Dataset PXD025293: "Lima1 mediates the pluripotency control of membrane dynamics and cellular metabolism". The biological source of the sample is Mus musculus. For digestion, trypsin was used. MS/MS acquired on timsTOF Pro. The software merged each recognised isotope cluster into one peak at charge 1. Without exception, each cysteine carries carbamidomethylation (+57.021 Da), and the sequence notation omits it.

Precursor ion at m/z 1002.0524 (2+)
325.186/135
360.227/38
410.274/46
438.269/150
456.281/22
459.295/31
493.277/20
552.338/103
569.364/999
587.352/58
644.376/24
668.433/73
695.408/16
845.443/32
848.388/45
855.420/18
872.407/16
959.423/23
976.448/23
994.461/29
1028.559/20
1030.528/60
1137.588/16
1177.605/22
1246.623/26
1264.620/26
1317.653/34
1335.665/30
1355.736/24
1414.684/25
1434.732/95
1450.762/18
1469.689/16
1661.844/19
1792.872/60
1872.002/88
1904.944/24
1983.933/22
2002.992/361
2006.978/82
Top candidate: VIFVQGGGSGQFSAVPLNLI 0.99
Modified residues: none; Error: +0.7 ppm; Explained intensity: 68%; Bonds covered: 11 of 19; Source protein: Phosphoserine aminotransferase (Psat1, Q99K85); Taxon: Mus musculus; Measured neutral mass: 2002.090 Da; Order not fixed by the main ion series: V1-F3, G7-S9, G10-Q11, P16-L19
What each peak is: 569.364 (y5); 668.433 (y6 +V); 360.227 (b3 +VIF); 459.295 (b4 +V); 587.352 (b5 +Q); 644.376 (b6 +G); 845.443 (b9 +GGS); 1030.528 (b11 +GQ); 1177.605 (b12 +F); 1264.620 (b13 +S); 1335.665 (b14 +A); 1434.732 (b15 +V); 1872.002 (b19); 552.338 (y5-NH3); 1246.623 (b13-H2O); 1317.653 (b14-H2O); 325.186 (int. PLN); 438.269 (int. PLNL)